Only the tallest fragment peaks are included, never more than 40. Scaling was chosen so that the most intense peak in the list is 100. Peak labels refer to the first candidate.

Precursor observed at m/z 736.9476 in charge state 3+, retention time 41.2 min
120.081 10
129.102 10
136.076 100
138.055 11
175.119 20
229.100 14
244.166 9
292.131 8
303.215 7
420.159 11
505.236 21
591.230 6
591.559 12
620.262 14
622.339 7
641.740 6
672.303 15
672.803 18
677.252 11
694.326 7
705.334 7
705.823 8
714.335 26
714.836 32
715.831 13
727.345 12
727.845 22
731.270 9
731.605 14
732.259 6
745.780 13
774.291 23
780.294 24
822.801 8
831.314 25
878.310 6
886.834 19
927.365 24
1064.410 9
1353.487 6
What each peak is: 175.119 (y(1)); 505.236 (y(5)); 620.262 (y(6)); 780.294 (y(7)); 927.365 (y(8)); 1064.410 (y(9)); 1353.487 (y(11)); 677.252 (y(11)^2); 745.780 (y(12)^2); 774.291 (y(13)^2); 831.314 (y(14)^2); 420.159 (b(3)); 641.740 (b(10)^2); 822.801 (y(14)-NH3^2); 886.834 (y(15)-NH3^2); 229.100 (a(2)); 731.270 (precursor-NH3^3); 292.131 (internal YQ); 120.081 (imm F); 136.076 (imm Y); 731.605 (precursor-NH3^3 M+1)
Rank 1: C(+39.99)LYQNGHC(+57.02)EHFC(+57.02)DGSGER
Confidence: 70%
Other contenders: anything else (30%)
Observed mass: 2207.821 Da

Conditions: Species sampled: Dicentrarchus labrax. Sample conditions: material: blood serum. The proteins had been digested by trypsin. The mass spectrometer used for acquisition was Orbitrap Exploris 480.